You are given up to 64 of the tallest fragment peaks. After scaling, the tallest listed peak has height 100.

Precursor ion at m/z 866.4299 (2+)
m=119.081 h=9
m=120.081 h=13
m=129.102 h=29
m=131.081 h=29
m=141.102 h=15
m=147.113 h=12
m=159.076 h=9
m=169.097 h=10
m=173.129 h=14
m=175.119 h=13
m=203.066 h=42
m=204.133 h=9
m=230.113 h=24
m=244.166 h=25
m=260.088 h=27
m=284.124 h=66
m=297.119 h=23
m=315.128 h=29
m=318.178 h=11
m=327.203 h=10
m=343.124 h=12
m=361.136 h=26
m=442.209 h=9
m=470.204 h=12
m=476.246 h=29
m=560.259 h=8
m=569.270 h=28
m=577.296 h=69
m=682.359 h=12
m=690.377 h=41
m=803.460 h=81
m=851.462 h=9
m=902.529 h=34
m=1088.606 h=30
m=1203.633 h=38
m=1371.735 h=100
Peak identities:
- 147.113: y1
- 204.133: y2
- 318.178: y3
- 476.246: y5
- 577.296: y6
- 690.377: y7
- 803.460: y8
- 902.529: y9
- 1088.606: y10
- 1203.633: y11
- 1371.735: y13
- 203.066: b2
- 260.088: b3
- 361.136: b4
- 129.102: y1-H2O
- 560.259: y6-NH3
- 343.124: b4-H2O
- 131.081: int GT-CO
- 141.102: int PA-CO
- 159.076: int GT
- 169.097: int PA
- 284.124: int PAD
- 470.204: int PADW
- 569.270: int PADWV
- 682.359: int PADWVL
Shortlist:
* SDGTPADWVLITGTNGK 99%
Theoretical neutral mass: 1730.8475 Da
Mass error: -1.3 ppm
Cleavages seen: 13 of 16
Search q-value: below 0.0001
Precursor neutral mass: 1730.845 Da

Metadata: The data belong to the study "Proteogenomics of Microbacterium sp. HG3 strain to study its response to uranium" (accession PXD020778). Taxonomy: Microbacterium sp. Sample conditions: strain: HG3. The peptides result from digestion with trypsin. Instrument for these spectra: Q Exactive HF.